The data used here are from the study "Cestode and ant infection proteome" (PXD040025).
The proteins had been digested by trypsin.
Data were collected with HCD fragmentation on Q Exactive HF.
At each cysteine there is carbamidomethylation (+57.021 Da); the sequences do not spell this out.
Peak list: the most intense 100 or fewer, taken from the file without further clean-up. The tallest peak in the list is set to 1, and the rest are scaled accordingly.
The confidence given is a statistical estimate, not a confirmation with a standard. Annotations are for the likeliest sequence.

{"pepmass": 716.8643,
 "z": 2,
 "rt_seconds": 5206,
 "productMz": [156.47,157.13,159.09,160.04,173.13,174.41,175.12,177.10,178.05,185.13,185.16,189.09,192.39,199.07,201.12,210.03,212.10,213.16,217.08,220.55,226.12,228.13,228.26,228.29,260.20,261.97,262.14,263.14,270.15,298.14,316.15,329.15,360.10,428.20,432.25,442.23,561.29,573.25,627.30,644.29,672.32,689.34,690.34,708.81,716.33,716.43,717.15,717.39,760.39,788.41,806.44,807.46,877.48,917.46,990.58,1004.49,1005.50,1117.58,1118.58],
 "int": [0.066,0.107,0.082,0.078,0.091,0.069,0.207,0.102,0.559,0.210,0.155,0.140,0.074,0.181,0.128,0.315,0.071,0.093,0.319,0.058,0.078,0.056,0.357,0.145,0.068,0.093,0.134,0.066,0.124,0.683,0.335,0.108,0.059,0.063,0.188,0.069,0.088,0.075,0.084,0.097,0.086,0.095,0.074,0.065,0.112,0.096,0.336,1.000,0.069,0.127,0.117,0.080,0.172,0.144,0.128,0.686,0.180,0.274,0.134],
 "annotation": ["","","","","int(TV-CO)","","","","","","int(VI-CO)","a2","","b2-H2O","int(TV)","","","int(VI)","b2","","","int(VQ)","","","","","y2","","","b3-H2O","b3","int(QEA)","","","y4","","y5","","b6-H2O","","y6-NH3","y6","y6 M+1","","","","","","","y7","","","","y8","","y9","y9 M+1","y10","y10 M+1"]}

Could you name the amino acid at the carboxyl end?
Lysine, symbol K.

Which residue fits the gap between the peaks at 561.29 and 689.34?
The match is glutamine (Q): gap 128.05, residue mass 128.06.

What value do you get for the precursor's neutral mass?
The value is 1431.714 Da, the product of (m/z − 1.00728) and 2.

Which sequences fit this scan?
DTVISEVQEAVDK - 99%

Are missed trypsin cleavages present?
None were missed.